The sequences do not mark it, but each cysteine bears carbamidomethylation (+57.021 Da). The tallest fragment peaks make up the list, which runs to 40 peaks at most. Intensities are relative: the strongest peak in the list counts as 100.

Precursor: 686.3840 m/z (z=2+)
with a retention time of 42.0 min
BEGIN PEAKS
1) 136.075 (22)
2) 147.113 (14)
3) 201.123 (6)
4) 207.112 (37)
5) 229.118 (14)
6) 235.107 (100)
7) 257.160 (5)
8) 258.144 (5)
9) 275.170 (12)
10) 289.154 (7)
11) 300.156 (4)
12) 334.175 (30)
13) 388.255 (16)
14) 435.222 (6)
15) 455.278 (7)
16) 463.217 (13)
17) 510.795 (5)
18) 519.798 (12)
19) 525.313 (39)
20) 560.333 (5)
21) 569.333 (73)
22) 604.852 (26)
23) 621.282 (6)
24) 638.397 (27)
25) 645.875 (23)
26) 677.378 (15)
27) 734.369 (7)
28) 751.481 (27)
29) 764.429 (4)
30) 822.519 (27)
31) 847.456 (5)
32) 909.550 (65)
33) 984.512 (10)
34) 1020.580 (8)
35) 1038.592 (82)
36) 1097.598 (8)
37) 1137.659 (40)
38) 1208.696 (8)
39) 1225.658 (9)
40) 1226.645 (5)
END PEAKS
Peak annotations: y1 (147.113), y2 (275.170), y3 (388.255), y4 (525.313), y5 (638.397), y6 (751.481), y7 (822.519), y8 (909.550), y8++ (455.278), y9 (1038.592), y9++ (519.798), y10 (1137.659), y10++ (569.333), y11 (1208.696), y11++ (604.852), b2 (235.107), b3 (334.175), b4 (463.217), b6 (621.282), b7 (734.369), b8 (847.456), b9 (984.512), b10 (1097.598), b11 (1225.658), y2-H2O (257.160), y2-NH3 (258.144), y9-H2O (1020.580), y9-H2O++ (510.795), y10-H2O++ (560.333), a2 (207.112), a4 (435.222), precursor-H2O++ (677.378), internal VE-CO (201.123), internal VE (229.118), internal AVE (300.156), Imm-Y (136.075)
Assignment: YAVESALLHLQK
Confidence in the match: confident, 99%
Modifications: none | Mass error: -1.7 ppm | Bond coverage: 11 of 11

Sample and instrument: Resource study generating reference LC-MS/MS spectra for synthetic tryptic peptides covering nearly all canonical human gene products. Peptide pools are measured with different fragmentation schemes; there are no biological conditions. Recorded for this sample: run type: standard. Fragment ions were generated by HCD. The sample consists of synthetic peptides.